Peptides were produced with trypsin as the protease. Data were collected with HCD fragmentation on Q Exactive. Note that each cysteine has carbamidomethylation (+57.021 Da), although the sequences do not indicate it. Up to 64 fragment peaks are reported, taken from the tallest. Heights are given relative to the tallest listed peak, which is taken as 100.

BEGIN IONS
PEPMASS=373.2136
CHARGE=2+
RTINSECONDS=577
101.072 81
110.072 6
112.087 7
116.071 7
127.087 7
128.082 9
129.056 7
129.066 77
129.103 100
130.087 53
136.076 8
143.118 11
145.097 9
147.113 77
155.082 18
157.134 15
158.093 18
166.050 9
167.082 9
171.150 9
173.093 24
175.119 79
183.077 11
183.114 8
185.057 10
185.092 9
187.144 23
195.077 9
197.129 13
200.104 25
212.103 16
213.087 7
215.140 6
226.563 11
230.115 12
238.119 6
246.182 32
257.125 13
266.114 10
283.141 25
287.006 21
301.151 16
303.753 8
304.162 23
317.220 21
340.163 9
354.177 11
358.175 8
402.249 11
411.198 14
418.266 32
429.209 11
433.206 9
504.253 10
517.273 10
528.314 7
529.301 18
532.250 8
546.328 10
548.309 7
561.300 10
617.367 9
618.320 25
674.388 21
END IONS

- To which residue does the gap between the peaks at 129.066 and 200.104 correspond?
  A gap of 71.038 fits alanine (A), residue mass 71.037.

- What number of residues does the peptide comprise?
  8 amino acid residues.

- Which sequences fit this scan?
  AGAQTAVK
How sure: very high

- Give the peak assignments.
  m/z 101.072: a2
m/z 129.066: b2
m/z 129.103: y1-H2O
m/z 130.087: y1-NH3
m/z 145.097: TA-CO internal
m/z 147.113: y1
m/z 155.082: TA-H2O internal
m/z 173.093: TA internal
m/z 200.104: b3
m/z 212.103: QT-H2O internal
m/z 230.115: QT internal
m/z 246.182: y2
m/z 257.125: GAQ internal
m/z 283.141: AQT-H2O internal
m/z 301.151: AQT internal
m/z 317.220: y3
m/z 358.175: GAQT internal
m/z 411.198: b5-H2O
m/z 418.266: y4
m/z 429.209: b5
m/z 528.314: y5-H2O
m/z 529.301: y5-NH3
m/z 546.328: y5
m/z 617.367: y6
m/z 674.388: y7

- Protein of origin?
  NADH-ubiquinone oxidoreductase 75 kDa subunit, mitochondrial (ND-75, Q94511), residues 538 to 545; number of other genes with the same peptide: 1.

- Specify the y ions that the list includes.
  y1, y2, y3, y4, y5, y6 and y7.

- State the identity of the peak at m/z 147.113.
  What appears at m/z 147.113 is y1, namely the last residue (K), charge 1+.